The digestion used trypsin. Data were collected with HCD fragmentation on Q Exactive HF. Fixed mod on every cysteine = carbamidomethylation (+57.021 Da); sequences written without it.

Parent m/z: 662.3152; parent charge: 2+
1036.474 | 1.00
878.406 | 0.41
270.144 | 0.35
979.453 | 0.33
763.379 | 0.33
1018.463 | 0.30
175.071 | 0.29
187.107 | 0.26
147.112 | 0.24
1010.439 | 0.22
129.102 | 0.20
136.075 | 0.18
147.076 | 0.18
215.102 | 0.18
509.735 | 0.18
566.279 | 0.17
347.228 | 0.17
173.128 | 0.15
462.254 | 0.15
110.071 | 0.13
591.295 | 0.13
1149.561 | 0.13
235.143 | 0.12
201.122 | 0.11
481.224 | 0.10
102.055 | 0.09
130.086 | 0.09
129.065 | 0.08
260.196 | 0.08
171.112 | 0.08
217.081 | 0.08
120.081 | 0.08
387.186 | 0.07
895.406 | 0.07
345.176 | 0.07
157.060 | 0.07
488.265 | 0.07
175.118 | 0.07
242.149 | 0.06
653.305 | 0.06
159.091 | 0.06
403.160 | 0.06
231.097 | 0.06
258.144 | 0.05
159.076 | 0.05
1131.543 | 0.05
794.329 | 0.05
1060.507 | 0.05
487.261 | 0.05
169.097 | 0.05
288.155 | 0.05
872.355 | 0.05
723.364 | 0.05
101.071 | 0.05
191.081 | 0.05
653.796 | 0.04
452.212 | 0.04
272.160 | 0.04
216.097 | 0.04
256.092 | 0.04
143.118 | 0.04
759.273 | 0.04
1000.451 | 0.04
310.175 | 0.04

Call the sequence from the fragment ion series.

Precursor at m/z 662.3152 and 2+, hence neutral mass 1322.616 Da.

The y series goes from the C-terminus, and its starting value is water plus a proton (19.018):
y1 147.112: +128.094 = K
y2 260.196: +113.084 = L/I
y3 347.228: +87.032 = S
y4 462.254: +115.026 = D
y5 591.295: +129.041 = E
y7 763.379: +172.084 = a gap, perhaps A + T
y8 878.406: +115.027 = D
y9 979.453: +101.047 = T
y10 1036.474: +57.021 = G
y11 1149.561: +113.087 = L/I
From the final y ion to the full peptide (MH+): 174.06 = maybe S + S

Here is the b series, read from the N-terminus and starting from a proton (1.007):
b2 175.071: +174.064 = maybe S + S
b3 288.155: +113.084 = L/I
b4 345.176: +57.021 = G

Result: [174.064]LGTD[172.084]EDSLK, incomplete where a mass is shown. L = Leu or Ile.

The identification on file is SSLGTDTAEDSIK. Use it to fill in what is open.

Gap 174.064 -> SS (174.064)
Gap 172.084 -> TA (172.085)
Calculated mass 1322.620 Da; observed 1322.616 Da.

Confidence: very high, 99%
Ions assigned:
  1036.474 y10
  878.406 y8
  270.144 b3-H2O
  979.453 y9
  763.379 y7
  1018.463 y10-H2O
  175.071 b2
  147.112 y1
  129.102 y1-H2O
  147.076 a2
  509.735 y10-H2O++
  566.279 y11-H2O++
  347.228 y3
  173.128 int SL-CO
  462.254 y4
  591.295 y5
  1149.561 y11
  201.122 int SL
  481.224 y9-H2O++
  102.055 imm. E
  130.086 y1-NH3
  260.196 y2
  171.112 int LG
  217.081 int TD
  387.186 int LGTD
  345.176 b4
  157.060 b2-H2O
  653.305 parent-H2O++
  258.144 int SLG
  159.076 int GT
  1131.543 y11-H2O
  288.155 b3
  653.796 parent-NH3++
  272.160 int LGT
  143.118 int LG-CO